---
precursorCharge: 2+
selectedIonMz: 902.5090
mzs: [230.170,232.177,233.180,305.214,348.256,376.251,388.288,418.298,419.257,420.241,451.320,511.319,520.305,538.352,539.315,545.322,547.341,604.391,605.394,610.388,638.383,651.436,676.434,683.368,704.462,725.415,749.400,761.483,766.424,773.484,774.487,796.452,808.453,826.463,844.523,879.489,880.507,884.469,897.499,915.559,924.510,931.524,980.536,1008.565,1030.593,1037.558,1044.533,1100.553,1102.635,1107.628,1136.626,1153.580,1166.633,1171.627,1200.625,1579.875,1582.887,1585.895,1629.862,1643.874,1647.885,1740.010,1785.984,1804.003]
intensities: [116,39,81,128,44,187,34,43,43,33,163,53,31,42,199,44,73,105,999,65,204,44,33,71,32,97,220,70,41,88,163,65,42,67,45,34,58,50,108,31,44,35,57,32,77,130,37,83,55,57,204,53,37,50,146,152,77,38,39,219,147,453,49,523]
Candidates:
- [TMTpro]-NTYIQGGDISK[TMTpro]	90%
Mass error: +0.6 ppm; Backbone bonds with an ion: 8 of 10; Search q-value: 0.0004; Protein: Plasma kallikrein isoform X1 (KLKB1, A0A9F3W035); Organism: Python bivittatus; Precursor neutral mass: 1803.003 Da; Order not fixed by the main ion series: G6-D8
What each peak is: 1804.003 [precursor], 451.320 [y1], 305.214 [intact tag], 683.368 [b3], 796.452 [b4], 880.507 [y6], 1153.580 [b8], 651.436 [y3], 924.510 [b5], 419.257 [b1], 538.352 [y2], 1008.565 [y7], 520.305 [b2]

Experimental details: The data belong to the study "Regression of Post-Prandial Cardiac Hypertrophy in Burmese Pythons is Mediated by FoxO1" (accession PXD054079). Sample origin: Python bivittatus. Recorded for this sample: material: heart ventricle tissue; mixed: pooled feeding timepoints (TMT multiplex). Proteolysis: trypsin. Data acquired on Q Exactive HF-X. Note that fragments of known charge are reported as if singly charged.